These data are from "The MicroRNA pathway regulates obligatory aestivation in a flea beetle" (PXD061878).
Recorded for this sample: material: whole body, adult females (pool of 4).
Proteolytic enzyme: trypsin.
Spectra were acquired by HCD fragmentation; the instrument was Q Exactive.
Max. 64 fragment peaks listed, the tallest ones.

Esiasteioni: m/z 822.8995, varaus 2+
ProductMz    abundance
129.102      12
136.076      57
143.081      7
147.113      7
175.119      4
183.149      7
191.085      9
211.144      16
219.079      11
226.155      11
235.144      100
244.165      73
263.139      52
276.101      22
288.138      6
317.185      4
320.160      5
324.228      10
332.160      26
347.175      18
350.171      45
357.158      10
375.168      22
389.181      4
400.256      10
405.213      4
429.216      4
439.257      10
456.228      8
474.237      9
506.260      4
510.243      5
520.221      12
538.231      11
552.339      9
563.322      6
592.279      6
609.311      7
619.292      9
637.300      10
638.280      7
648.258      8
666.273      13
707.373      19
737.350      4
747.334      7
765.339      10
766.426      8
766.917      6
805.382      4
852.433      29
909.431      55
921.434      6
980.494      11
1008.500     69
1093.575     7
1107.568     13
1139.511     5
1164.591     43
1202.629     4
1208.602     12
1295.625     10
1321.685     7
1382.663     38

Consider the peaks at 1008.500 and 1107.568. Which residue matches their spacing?
Between the peaks lies a gap of 99.068, matching valine (V), for which the residue mass is 99.068.

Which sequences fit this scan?
YVSMGVVSDGSYGVPK (very strong, 99%)

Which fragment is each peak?
147.113	y1 +K
244.165	y2 +P
400.256	y4 +GV
563.322	y5 +Y
707.373	y7 +GS
909.431	y9 +SD
1008.500	y10 +V
1107.568	y11 +V
1164.591	y12 +G
1295.625	y13 +M
1382.663	y14 +S
263.139	b2 +YV
350.171	b3 +S
538.231	b5 +MG
637.300	b6 +V
129.102	y1-H2O
226.155	y2-H2O
332.160	b3-H2O
520.221	b5-H2O
619.292	b6-H2O
235.144	a2
191.085	int(SM-CO)
219.079	int(SM)
276.101	int(SMG)
288.138	int(MGV)
320.160	int(YGV)
375.168	int(VSMG)
136.076	Imm-Y

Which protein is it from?
Malate dehydrogenase (PSYICH_LOCUS7078, A0A9P0GDA6), residues 266 to 281.